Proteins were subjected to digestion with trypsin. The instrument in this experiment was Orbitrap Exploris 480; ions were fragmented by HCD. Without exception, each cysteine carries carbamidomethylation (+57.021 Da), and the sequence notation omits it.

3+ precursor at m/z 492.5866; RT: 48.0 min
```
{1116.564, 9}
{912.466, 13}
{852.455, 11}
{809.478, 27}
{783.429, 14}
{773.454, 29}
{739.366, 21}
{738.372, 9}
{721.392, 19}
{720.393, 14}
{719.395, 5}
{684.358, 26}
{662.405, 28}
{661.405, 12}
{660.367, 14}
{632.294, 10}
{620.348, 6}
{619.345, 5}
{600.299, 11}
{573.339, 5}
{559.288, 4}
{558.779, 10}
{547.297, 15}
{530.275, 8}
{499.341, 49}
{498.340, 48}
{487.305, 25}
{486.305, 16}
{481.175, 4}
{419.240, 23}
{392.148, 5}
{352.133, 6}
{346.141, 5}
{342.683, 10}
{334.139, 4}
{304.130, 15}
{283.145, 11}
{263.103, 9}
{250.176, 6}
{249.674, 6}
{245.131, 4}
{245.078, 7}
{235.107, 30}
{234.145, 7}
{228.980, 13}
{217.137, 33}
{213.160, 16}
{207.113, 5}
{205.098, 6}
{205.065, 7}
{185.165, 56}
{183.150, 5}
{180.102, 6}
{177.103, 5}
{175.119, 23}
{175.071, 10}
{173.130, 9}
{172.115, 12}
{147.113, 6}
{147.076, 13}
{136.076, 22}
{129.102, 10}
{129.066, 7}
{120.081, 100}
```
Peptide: VIM[Oxidation]GFEVHQPFR (prob. 0.99)
Precursor mass error: -0.8 ppm
Observed mass: 1474.738 Da
Residues whose order the peaks leave open: V1-I2, P10-F11
Assignments:
120.081	Imm-F
175.119	y1
185.165	a2
213.160	b2
334.139	int GFE
342.683	y5²⁺
352.133	int M[Oxidation]GF
419.240	y3
481.175	int M[Oxidation]GFE
530.275	y8²⁺
547.297	y4
558.779	y9²⁺
600.299	y10-CH4SO²⁺
632.294	y10²⁺
684.358	y5
738.372	precursor²⁺
783.429	y6
912.466	y7
1116.564	y9